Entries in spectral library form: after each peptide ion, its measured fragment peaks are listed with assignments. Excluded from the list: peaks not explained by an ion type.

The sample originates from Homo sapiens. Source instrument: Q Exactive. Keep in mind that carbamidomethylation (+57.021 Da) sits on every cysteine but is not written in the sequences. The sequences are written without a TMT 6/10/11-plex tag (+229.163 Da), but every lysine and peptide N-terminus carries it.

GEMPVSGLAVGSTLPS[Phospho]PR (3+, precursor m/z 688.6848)
[
102.055, 0.22 <imm E>
104.053, 0.12 <imm M>
143.118, 0.38 <GL-CO internal>
171.113, 0.24 <GL internal>
175.119, 0.27 <y1>
230.170, 0.69 <cleaved tag>
272.171, 0.62 <y2>
416.234, 0.20 <b2>
438.246, 1.00 <y4-H3PO4>
536.223, 0.15 <y4>
547.275, 0.90 <b3>
652.376, 0.12 <y6-H3PO4>
739.412, 0.16 <y7-H3PO4>
743.395, 0.24 <b5>
796.430, 0.37 <y8-H3PO4>
887.449, 0.85 <b7>
]
Certainty: very strong, 99%

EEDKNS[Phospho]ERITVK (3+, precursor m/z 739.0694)
[
102.056, 0.06 <imm E>
112.087, 0.06 <imm R-NH3>
230.170, 1.00 <cleaved tag>
331.219, 0.07 <a1>
359.213, 0.06 <b1>
376.276, 0.42 <y1>
475.344, 0.04 <y2>
487.814, 0.04 <y6++>
576.392, 0.08 <y3>
603.283, 0.24 <b3>
689.480, 0.09 <y4>
706.411, 0.17 <p-H3PO4+++>
757.977, 0.07 <y9-H3PO4++>
]
Certainty: very strong, 99%

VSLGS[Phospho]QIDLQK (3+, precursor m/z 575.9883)
[
101.072, 0.10 <imm Q>
183.113, 0.05 <SL-H2O internal>
201.124, 0.25 <SL internal>
229.119, 0.10 <ID internal>
230.170, 0.49 <cleaved tag>
329.239, 0.12 <b1>
376.276, 1.00 <y1>
416.271, 0.18 <b2>
486.326, 0.07 <y2-H2O>
504.335, 0.52 <y2>
511.344, 0.06 <b3-H2O>
529.356, 0.32 <b3>
586.377, 0.14 <b4>
617.419, 0.18 <y3>
655.398, 0.10 <b5-H3PO4>
732.446, 0.23 <y4>
783.457, 0.34 <b6-H3PO4>
1011.564, 0.05 <b8-H3PO4>
]
Certainty: very strong, 99%